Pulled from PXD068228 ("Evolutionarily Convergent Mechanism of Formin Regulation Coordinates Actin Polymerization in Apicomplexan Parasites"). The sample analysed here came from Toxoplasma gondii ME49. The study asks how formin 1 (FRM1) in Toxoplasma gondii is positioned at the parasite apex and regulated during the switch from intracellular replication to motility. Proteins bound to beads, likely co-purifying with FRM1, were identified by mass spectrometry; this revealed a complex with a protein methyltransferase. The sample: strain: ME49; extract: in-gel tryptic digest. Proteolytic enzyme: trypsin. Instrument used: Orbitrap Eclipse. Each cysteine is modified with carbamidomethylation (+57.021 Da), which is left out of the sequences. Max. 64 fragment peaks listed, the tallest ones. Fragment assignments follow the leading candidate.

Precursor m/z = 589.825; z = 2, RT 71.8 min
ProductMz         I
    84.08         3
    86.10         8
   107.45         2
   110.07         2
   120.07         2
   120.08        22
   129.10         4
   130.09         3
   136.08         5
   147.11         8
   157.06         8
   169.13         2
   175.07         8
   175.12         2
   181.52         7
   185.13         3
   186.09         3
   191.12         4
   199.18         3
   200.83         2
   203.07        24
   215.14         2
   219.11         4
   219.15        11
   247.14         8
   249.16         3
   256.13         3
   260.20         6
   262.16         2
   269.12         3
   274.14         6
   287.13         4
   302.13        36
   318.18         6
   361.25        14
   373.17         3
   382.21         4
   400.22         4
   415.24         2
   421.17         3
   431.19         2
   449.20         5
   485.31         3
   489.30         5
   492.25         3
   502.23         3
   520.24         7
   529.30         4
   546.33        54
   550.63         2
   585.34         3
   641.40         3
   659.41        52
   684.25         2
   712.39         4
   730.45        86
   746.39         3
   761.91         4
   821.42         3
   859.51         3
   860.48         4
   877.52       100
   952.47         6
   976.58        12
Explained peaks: 147.11 [y1], 260.20 [y2], 361.25 [y3], 489.30 [y4], 546.33 [y5], 659.41 [y6], 730.45 [y7], 877.52 [y8], 976.58 [y9], 203.07 [b2], 302.13 [b3], 449.20 [b4], 520.24 [b5], 129.10 [y1-H2O], 130.09 [y1-NH3], 529.30 [y5-NH3], 641.40 [y6-H2O], 859.51 [y8-H2O], 860.48 [y8-NH3], 431.19 [b4-H2O], 502.23 [b5-H2O], 175.07 [a2], 274.14 [a3], 492.25 [a5], 186.09 [int GQ], 191.12 [int FA-CO], 215.14 [int TL], 219.11 [int FA], 219.15 [int VF-CO], 247.14 [int VF], 269.12 [int GQT-H2O], 287.13 [int GQT], 318.18 [int VFA], 400.22 [int LGQT], 84.08 [immonium K-NH3], 86.10 [immonium L/I], 120.08 [immonium F]
First choice: SDVFALGQTLK 99%
Modifications: none | Formula: C53H87N13O17 | Calculated monoisotopic mass: 1177.6343 Da | Share of listed intensity explained: 86% | Protein match: Serine/threonine-protein kinase WNG1 (ROP35, A0A7J6K7Y0) | Organism: Toxoplasma gondii | Order not shown by the fragments: S1-D2